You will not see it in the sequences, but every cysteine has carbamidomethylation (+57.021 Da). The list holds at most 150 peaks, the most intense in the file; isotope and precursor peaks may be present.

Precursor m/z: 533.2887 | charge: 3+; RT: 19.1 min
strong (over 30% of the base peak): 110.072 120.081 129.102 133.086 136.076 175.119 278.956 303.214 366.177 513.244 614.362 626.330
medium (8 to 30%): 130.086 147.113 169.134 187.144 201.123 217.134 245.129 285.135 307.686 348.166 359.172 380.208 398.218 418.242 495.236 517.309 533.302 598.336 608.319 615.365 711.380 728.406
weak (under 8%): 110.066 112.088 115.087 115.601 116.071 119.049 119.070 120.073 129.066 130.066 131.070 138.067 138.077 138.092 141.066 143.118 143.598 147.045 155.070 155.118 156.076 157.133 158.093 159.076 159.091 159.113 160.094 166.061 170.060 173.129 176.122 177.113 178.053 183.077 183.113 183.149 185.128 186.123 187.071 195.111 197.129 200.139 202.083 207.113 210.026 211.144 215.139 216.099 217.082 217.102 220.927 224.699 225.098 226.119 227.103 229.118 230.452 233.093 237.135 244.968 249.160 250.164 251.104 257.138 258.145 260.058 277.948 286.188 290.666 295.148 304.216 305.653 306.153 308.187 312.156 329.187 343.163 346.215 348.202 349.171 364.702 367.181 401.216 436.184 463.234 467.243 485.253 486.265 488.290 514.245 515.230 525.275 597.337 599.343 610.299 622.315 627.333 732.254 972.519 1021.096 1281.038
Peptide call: EVHFLPFNPVDKR
Chance of being right: 99%
PTMs: none | Formula: C75H112N20O19 | Matched intensity: 61% | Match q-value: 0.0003 | Precursor neutral mass: 1596.844 Da
Explained peaks: Imm-H (110.07); Imm-R-17 (112.09); Imm-F (120.08); y2-17^2 (143.60); y1-17 (158.09); int(PV-28) (169.13); y1 (175.12); y1 iso1 (176.12); int(LP-28) (183.15); int(PV) (197.13); a2 (201.12); int(LP) (211.14); int(PF-28) (217.13); b2 (229.12); int(VH) (237.14); int(PF) (245.13); int(HF-28) (257.14); int(HF) (285.14); y2-17 (286.19); y2 (303.21); y2 iso1 (304.22); y5^2 (307.69); y5^2 iso1 (308.19); int(PVD) (312.16); b3-18 (348.17); b3-18 iso1 (349.17); int(PFN) (359.17); y6^2 (364.70); b3 (366.18); b3 iso1 (367.18); int(HFL) (398.22); y3-17 (401.22); y3 (418.24); a4 (485.25); b4-18 (495.24); b4 (513.24); b4 iso1 (514.25); y4 (517.31); y5-17 (597.34); a5 (598.34); a5 iso1 (599.34); b5-18 (608.32); y5 (614.36); y5 iso1 (615.37); b5 (626.33); b5 iso1 (627.33); y6-17 (711.38); y6 (728.41); y8 (972.52)

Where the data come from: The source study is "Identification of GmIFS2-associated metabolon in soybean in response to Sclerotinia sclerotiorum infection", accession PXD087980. The analysed material came from Glycine max. Sample details: strain: Williams 82; material: stem; genotype: GmIFS2-YFP transgenic; treatment: Sclerotinia sclerotiorum infection; extract: anti-GFP co-immunoprecipitation. Protein digestion was performed with trypsin. Acquisition instrument: Q Exactive.